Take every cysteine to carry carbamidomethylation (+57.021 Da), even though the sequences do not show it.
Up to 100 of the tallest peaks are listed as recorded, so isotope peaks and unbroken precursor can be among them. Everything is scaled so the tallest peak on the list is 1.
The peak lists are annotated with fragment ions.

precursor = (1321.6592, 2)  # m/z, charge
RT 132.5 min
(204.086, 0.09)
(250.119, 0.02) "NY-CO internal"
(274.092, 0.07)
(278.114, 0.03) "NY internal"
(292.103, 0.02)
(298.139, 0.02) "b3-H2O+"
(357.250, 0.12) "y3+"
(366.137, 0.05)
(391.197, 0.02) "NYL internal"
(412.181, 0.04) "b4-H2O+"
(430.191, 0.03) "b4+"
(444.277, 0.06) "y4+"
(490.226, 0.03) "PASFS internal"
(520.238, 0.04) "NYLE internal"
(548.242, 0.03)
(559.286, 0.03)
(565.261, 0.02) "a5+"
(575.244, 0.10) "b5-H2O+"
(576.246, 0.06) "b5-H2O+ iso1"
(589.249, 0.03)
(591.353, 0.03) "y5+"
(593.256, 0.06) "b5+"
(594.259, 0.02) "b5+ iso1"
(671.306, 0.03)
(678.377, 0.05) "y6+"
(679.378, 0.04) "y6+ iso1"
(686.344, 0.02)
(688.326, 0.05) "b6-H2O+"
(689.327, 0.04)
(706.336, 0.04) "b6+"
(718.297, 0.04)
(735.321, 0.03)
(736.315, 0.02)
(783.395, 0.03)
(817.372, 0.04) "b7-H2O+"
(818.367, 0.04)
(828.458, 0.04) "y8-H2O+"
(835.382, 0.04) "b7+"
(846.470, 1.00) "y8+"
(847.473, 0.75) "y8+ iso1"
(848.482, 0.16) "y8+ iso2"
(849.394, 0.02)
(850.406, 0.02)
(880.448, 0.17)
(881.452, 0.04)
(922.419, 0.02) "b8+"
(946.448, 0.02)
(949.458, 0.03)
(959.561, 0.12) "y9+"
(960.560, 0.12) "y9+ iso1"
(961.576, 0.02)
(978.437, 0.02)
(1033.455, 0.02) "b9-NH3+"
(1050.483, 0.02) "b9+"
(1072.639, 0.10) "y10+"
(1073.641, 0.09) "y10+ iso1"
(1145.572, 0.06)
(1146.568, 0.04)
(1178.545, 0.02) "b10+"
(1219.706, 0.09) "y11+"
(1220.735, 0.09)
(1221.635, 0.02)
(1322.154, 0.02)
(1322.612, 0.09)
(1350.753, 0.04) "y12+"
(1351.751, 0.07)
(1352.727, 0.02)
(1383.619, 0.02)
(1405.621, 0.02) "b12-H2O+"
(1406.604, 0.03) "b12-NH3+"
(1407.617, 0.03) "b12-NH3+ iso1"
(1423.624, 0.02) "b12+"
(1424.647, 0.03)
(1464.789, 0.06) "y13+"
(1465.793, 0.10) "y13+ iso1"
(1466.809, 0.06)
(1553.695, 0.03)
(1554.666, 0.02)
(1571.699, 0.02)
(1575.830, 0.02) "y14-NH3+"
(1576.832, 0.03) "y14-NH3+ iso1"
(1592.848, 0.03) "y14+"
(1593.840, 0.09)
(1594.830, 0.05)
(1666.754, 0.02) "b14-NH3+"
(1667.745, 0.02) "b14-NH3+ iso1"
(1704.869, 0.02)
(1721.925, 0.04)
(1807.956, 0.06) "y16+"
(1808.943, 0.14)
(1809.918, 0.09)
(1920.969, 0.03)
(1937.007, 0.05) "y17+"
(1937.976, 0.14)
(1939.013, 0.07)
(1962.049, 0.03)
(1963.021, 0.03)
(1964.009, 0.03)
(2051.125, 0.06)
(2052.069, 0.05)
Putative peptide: ESVNYLESQQNMFLIPASFSPLK
Estimated probability: 99%
Calculated monoisotopic mass: 2641.3098 Da; Bonds covered: 16 of 22; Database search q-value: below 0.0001; Precursor neutral mass: 2641.304 Da

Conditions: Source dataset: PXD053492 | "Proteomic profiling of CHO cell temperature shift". Sample: Cricetulus griseus. Recorded for this sample: strain: CHO-K1 (monoclonal antibody producing); material: cells; medium: SFM-II; treatment: temperature shift to 31 °C. Cleaved with trypsin. Acquisition: HCD on Orbitrap Eclipse.